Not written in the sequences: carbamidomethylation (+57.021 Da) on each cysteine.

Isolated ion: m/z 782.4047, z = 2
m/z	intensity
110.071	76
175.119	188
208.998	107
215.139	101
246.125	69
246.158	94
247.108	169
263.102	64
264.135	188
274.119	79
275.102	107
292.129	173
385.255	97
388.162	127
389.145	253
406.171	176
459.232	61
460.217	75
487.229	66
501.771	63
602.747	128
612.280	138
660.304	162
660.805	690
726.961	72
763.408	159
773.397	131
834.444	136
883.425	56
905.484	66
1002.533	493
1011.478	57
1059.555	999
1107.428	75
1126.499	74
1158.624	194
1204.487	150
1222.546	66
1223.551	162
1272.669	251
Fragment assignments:
ion	m/z
y(1)+ +R	175.119
y(3)+ +PL	385.255
y(6)+ +SQY	763.408
y(7)+ +A	834.444
y(8)+ +A	905.484
y(9)+ +P	1002.533
y(9)++	501.771
y(10)+ +G	1059.555
y(11)+ +V	1158.624
y(12)+ +N	1272.669
b(2)+ +QY	292.129
b(3)+ +N	406.171
b(2)-H2O+	274.119
b(2)-NH3+	275.102
b(3)-H2O+	388.162
b(3)-NH3+	389.145
b(4)-H2O+	487.229
a(2)+	264.135
parent-H2O++	773.397
Peptide: QYNVGPAASQYPLR
Estimated probability: 0.90
Mods: none | Precursor error: +6.8 ppm | Intensity explained: 60% | Cleavages seen: 9 of 13 | Taxon: Bos taurus

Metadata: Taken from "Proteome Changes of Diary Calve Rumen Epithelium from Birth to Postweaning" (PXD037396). The sample material stems from Bos taurus. Conditions of this sample: strain: Holstein; material: rumen epithelium. enzyme=trypsin. Fragmentation was carried out by HCD, with Q Exactive HF as the instrument.